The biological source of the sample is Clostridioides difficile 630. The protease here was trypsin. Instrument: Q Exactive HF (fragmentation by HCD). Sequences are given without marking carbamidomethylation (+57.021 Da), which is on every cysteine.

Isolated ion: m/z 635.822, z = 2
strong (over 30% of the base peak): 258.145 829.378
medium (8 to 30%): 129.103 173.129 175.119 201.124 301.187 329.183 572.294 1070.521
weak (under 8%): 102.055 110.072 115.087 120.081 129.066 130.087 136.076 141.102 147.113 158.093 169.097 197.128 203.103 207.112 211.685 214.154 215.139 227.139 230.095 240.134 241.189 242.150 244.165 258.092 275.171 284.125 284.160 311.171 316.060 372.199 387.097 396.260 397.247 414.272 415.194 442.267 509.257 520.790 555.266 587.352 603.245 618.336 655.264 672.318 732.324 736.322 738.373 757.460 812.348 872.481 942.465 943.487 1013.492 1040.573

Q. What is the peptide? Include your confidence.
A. SLGAIPCPYHR (confidence 99%)

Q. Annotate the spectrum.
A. 110.072: H immonium | 129.066: internal GA | 136.076: Y immonium | 158.093: y1-17 | 173.129: a2 | 175.119: y1 | 201.124: b2 | 230.095: internal PC-28 | 240.134: b3-18 | 242.150: internal LGA | 258.092: internal PC | 258.145: b3 | 301.187: a4 | 311.171: b4-18 | 329.183: b4 | 414.272: a5 | 415.194: y6^2 | 442.267: b5 | 555.266: y4-17 | 572.294: y4 | 655.264: internal PCPYH | 732.324: y5 | 812.348: y6-17 | 829.378: y6 | 942.465: y7 | 1013.492: y8 | 1070.521: y9